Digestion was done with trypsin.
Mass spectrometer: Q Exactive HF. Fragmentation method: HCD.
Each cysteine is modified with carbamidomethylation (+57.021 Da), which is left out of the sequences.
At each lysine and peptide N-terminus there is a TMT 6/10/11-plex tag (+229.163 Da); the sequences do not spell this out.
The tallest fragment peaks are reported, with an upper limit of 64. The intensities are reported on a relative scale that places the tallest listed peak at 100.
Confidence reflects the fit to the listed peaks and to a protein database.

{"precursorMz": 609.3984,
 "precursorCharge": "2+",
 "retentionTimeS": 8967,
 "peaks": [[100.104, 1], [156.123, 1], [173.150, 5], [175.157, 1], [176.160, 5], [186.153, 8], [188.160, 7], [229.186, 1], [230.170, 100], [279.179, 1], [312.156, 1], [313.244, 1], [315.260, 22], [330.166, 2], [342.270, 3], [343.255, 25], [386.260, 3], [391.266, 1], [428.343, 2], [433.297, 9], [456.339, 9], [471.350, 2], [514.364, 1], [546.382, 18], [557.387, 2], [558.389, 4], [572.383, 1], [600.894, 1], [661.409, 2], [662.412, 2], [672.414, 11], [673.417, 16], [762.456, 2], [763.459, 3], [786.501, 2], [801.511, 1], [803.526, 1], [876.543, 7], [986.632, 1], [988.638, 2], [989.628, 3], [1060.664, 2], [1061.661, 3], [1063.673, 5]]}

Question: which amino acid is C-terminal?
Glycine, symbol G.

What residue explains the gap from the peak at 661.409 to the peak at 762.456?
The gap comes to 101.047. The residue that fits is threonine (T), residue mass 101.048.

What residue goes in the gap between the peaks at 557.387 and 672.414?
The interval measures 115.027 and matches aspartate (D), residue mass 115.027.

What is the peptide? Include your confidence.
{"ILTDLKG": "near certain"}

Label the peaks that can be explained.
230.170: tag ion, 312.156: internal-LTD-H2O, 315.260: a1, 330.166: internal-LTD, 343.255: b1, 428.343: a2, 433.297: y2, 456.339: b2, 546.382: y3, 557.387: b3, 661.409: y4, 672.414: b4, 762.456: y5

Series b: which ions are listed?
b1, b2, b3 and b4.

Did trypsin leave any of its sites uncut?
The count is 1, after K6.

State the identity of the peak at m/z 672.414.
Ion b4 is the peak at m/z 672.414: the first 4 residues (ILTD), charge 1+.